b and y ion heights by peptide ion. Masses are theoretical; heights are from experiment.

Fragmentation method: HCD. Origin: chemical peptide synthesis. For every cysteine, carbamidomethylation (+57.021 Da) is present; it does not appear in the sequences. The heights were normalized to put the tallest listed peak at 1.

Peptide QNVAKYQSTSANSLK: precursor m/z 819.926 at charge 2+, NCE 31
[
147.113|0.18 [y1]
243.109|0.44 [b2]
260.197|0.12 [y2]
342.177|0.40 [b3]
347.229|0.12 [y3]
413.214|0.18 [b4]
461.272|0.12 [y4]
532.309|0.09 [y5]
541.309|0.04 [b5]
549.775|0.02 [y10 2+]
613.822|0.16 [y11 2+]
619.341|0.19 [y6]
646.815|0.04 [b12 2+]
649.341|0.14 [y12 2+]
690.331|0.05 [b13 2+]
698.875|0.09 [y13 2+]
704.373|0.09 [b6]
720.389|0.16 [y7]
746.873|0.04 [b14 2+]
755.897|0.11 [y14 2+]
807.421|0.40 [y8]
832.431|0.04 [b7]
919.463|0.04 [b8]
935.479|0.44 [y9]
1020.511|0.04 [b9]
1098.543|1.00 [y10]
1226.638|0.40 [y11]
1297.675|0.49 [y12]
1396.743|0.11 [y13]
]

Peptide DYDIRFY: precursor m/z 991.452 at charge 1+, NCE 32
[
279.098|0.05 [b2]
329.150|0.04 [y2]
394.124|0.21 [b3]
485.251|0.04 [y3]
507.209|0.03 [b4]
598.335|1.00 [y4]
663.310|0.11 [b5]
713.362|0.04 [y5]
810.378|0.03 [b6]
876.425|0.22 [y6]
]

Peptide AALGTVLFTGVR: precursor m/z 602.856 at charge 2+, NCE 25
[
143.081|0.08 [b2]
175.119|0.23 [y1]
256.166|0.15 [b3]
313.187|0.07 [b4]
331.209|0.15 [y3]
414.235|0.12 [b5]
432.257|0.24 [y4]
513.303|0.18 [b6]
531.819|0.39 [y10 2+]
579.325|0.71 [y5]
692.409|1.00 [y6]
791.477|0.40 [y7]
892.525|0.30 [y8]
949.547|0.79 [y9]
1062.631|0.12 [y10]
]

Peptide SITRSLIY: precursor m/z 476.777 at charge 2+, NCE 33
[
182.081|0.83 [y1]
201.123|0.13 [b2]
273.156|0.02 [b5 2+]
295.165|0.07 [y2]
329.698|0.02 [b6 2+]
458.272|0.09 [b4]
545.304|0.21 [b5]
651.382|0.04 [y5]
658.388|1.00 [b6]
752.430|0.58 [y6]
771.472|0.59 [b7]
]

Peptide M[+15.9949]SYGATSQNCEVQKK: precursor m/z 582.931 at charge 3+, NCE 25
[
147.113|0.03 [y1]
235.075|0.22 [b2]
275.208|0.03 [y2]
398.138|0.12 [b3]
403.266|0.03 [y3]
453.229|0.02 [y7 2+]
502.335|0.03 [y4]
517.258|0.02 [y8 2+]
526.197|0.02 [b5]
560.774|0.13 [y9 2+]
611.298|0.29 [y10 2+]
627.244|0.01 [b6]
631.377|0.03 [y5]
646.817|0.18 [y11 2+]
675.328|1.00 [y12 2+]
756.859|0.70 [y13 2+]
800.375|0.31 [y14 2+]
905.451|0.05 [y7]
1033.510|0.02 [y8]
1120.542|0.02 [y9]
]

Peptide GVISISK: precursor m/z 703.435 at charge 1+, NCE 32
[
147.113|0.39 [y1]
234.145|0.76 [y2]
270.181|0.52 [b3]
347.229|0.76 [y3]
357.213|1.00 [b4]
434.261|1.00 [y4]
547.345|0.67 [y5]
]

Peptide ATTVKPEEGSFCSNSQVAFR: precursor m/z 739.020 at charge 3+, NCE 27
[
173.092|0.11 [b2]
175.119|0.21 [y1]
274.140|0.03 [b3]
322.187|0.23 [y2]
373.208|0.13 [b4]
393.224|0.57 [y3]
492.293|0.32 [y4]
500.751|0.04 [b10 2+]
534.748|0.14 [y9 2+]
598.356|0.02 [b6]
608.282|0.06 [y10 2+]
620.352|0.24 [y5]
654.300|0.03 [b12 2+]
707.383|0.50 [y6]
798.354|0.06 [b15 2+]
821.426|0.42 [y7]
856.441|0.08 [b8]
857.878|0.12 [y15 2+]
908.458|1.00 [y8]
911.917|0.03 [b17 2+]
913.463|0.17 [b9]
921.926|0.09 [y16 2+]
1000.495|0.44 [b10]
1021.984|0.13 [y18 2+]
1068.489|0.67 [y9]
1147.563|0.28 [b11]
1215.557|0.07 [y10]
1307.594|0.10 [b12]
]

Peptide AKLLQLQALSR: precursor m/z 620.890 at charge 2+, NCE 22
[
175.119|0.17 [y1]
200.139|0.72 [b2]
262.151|0.19 [y2]
313.223|0.39 [b3]
375.235|0.13 [y3]
426.307|0.35 [b4]
446.272|0.26 [y4]
464.782|0.03 [y8 2+]
521.324|0.09 [y9 2+]
554.366|0.20 [b5]
574.331|0.55 [y5]
585.372|0.28 [y10 2+]
667.450|0.25 [b6]
687.415|0.62 [y6]
795.509|0.13 [b7]
815.473|0.89 [y7]
866.546|0.08 [b8]
928.557|0.77 [y8]
979.630|0.16 [b9]
1041.641|1.00 [y9]
]

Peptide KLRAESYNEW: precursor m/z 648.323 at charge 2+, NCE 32
[
205.097|0.64 [y1]
242.186|0.03 [b2]
334.140|0.08 [y2]
398.287|0.12 [b3]
424.735|0.17 [b7 2+]
469.325|0.04 [b4]
481.756|0.41 [b8 2+]
546.278|0.63 [b9 2+]
598.367|0.31 [b5]
685.399|0.18 [b6]
848.462|0.50 [b7]
962.505|1.00 [b8]
1054.459|0.08 [y8]
1091.548|0.83 [b9]
1167.543|0.07 [y9]
]

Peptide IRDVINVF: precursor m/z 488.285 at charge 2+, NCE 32
[
166.086|0.36 [y1]
265.155|0.07 [y2]
270.192|0.02 [b2]
356.211|0.02 [b6 2+]
385.219|0.04 [b3]
405.745|0.04 [b7 2+]
484.288|0.26 [b4]
597.372|0.22 [b5]
711.415|1.00 [b6]
810.483|0.19 [b7]
]

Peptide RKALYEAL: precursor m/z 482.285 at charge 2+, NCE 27
[
132.102|0.33 [y1]
203.139|0.44 [y2]
285.203|0.02 [b2]
316.698|0.06 [b5 2+]
332.182|0.05 [y3]
356.240|0.03 [b3]
381.219|0.28 [b6 2+]
416.737|1.00 [b7 2+]
469.325|0.13 [b4]
495.245|0.03 [y4]
632.388|0.28 [b5]
761.430|0.74 [b6]
832.468|0.33 [b7]
]

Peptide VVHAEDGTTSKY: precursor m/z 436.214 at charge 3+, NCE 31
[
182.081|0.45 [y1]
199.108|0.04 [y3 2+]
199.144|0.31 [b2]
204.124|0.01 [b4 2+]
249.632|0.33 [y4 2+]
268.645|0.10 [b5 2+]
300.155|0.08 [y5 2+]
310.176|0.97 [y2]
326.158|0.20 [b6 2+]
336.203|0.97 [b3]
354.669|0.08 [b7 2+]
397.208|1.00 [y3]
405.193|0.03 [b8 2+]
407.240|0.35 [b4]
455.717|0.07 [b9 2+]
498.256|0.98 [y4]
536.283|0.23 [b5]
554.749|0.06 [y10 2+]
563.280|0.09 [b11 2+]
599.304|0.10 [y5]
604.283|0.03 [y11 2+]
651.310|0.18 [b6]
656.325|0.05 [y6]
708.331|0.35 [b7]
771.352|0.02 [y7]
809.379|0.05 [b8]
900.395|0.01 [y8]
971.432|0.03 [y9]
]